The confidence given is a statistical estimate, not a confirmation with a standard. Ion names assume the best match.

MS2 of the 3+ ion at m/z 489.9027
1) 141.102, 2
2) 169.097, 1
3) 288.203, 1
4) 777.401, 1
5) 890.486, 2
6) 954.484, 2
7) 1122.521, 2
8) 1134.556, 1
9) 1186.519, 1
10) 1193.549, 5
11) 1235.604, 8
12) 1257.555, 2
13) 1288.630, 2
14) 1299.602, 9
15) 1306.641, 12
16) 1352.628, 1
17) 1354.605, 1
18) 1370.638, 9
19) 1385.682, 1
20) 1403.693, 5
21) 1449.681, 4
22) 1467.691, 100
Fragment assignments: prec (1467.691), y11-64 (1306.641), y11 (1370.638), y10 (1299.602), y10-64 (1235.604), a2 (141.102), y7 (954.484), y7-64 (890.486), b2 (169.097), y11-18 (1352.628), y2 (288.203), y9-64 (1134.556)
Likeliest peptide: PATEDTFRM(+15.99)DRL
Posterior probability: 0.90
Modified residues: oxidation on M9
Formula: C61H98N18O22S
Error: +2.6 ppm
Backbone bonds with an ion: 4 of 11
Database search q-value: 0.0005
Precursor neutral mass: 1466.686 Da

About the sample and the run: Sample: Homo sapiens. Experimental condition: run type: fraction series; strain: SK-N-MC expressing HLA-A*02:01; material: cells; health: Ewing sarcoma; treatment: untreated; extract: HLA class I peptides (bb7.2 immunoprecipitation); fraction: 7. Peptides analyzed as is, no protease digest. Analysis was carried out on Orbitrap Fusion.